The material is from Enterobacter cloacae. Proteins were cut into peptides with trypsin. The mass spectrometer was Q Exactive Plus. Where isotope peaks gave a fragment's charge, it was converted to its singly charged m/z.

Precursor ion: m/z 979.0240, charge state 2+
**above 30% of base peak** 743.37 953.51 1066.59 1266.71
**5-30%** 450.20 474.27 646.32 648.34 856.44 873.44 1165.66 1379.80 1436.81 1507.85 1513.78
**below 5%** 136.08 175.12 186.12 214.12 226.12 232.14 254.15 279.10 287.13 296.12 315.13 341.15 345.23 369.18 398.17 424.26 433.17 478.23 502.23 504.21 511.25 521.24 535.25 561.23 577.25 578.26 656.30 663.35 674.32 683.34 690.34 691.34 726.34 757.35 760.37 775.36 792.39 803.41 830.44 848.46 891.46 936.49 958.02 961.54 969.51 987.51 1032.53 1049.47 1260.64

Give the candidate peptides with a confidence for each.
YDK(carb)AGITVLPIPGDELGR
Certainty: 0.90

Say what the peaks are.
  136.08 imm. Y
  175.12 y1+
  232.14 y2+
  279.10 b2+
  287.13 DK(carb) internal
  345.23 y3+
  433.17 b3-NH3+
  450.20 b3+
  474.27 y4+
  504.21 b4-NH3+
  521.24 b4+
  561.23 b5-NH3+
  578.26 b5+
  646.32 y6+
  663.35 a6+
  674.32 b6-NH3+
  691.34 b6+
  726.34 y7-NH3+
  743.37 y7+
  775.36 b7-NH3+
  792.39 b7+
  873.44 b8-H2O+
  891.46 b8+
  953.51 y9+
  987.51 b9-NH3+
  1066.59 y10+
  1165.66 y11+
  1266.71 y12+
  1379.80 y13+
  1436.81 y14+
  1507.85 y15+

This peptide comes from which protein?
Arginine deiminase (arcA_2, A0A144J8V4), residues 372 to 389 (other genes whose proteins hold it: 3).

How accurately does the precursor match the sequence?
m/z calculated: 979.0231. Resulting error: +0.9 ppm.

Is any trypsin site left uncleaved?
No, none.